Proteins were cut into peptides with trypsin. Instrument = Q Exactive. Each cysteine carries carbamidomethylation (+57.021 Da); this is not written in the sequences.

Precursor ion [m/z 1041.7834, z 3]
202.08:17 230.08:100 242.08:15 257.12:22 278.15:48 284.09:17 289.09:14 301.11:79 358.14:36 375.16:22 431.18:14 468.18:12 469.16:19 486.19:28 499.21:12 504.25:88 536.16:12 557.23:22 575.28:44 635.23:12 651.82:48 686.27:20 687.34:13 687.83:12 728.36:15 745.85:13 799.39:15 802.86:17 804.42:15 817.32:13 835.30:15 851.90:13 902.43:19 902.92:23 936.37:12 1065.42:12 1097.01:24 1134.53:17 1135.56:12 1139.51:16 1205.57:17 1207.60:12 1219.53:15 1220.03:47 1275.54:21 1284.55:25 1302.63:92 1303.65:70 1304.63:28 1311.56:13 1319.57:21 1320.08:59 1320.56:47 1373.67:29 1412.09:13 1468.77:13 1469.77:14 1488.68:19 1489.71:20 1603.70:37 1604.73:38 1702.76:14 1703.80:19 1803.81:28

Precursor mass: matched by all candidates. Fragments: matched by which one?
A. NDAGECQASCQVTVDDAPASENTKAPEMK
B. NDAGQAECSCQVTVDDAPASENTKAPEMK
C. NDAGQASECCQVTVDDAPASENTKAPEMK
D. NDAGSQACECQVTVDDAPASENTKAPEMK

B
Compare the matched b and y ions: 20 for A, 25 for B, 22 for C and 19 for D.

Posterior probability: 0.99
Peak annotations:
* 202.08 = a2
* 230.08 = b2
* 257.12 = int(AGQ)
* 278.15 = y2
* 284.09 = b3-NH3
* 289.09 = int(CQ)
* 301.11 = b3
* 358.14 = b4
* 431.18 = int(TVDD)
* 468.18 = b5-H2O
* 469.16 = b5-NH3
* 486.19 = b5
* 499.21 = int(PASEN)
* 504.25 = y4
* 536.16 = int(CSCQ)
* 557.23 = b6
* 575.28 = y5
* 651.82 = y12++
* 686.27 = b7
* 687.34 = y13++
* 804.42 = y7
* 851.90 = y16++
* 902.43 = y17++
* 902.92 = y17++ 13C
* 1134.53 = y10
* 1139.51 = y21++
* 1205.57 = y11
* 1219.53 = y22++
* 1275.54 = y23-NH3++
* 1302.63 = y12
* 1319.57 = y24++
* 1373.67 = y13
* 1412.09 = y26++
* 1488.68 = y14
* 1603.70 = y15
* 1803.81 = y17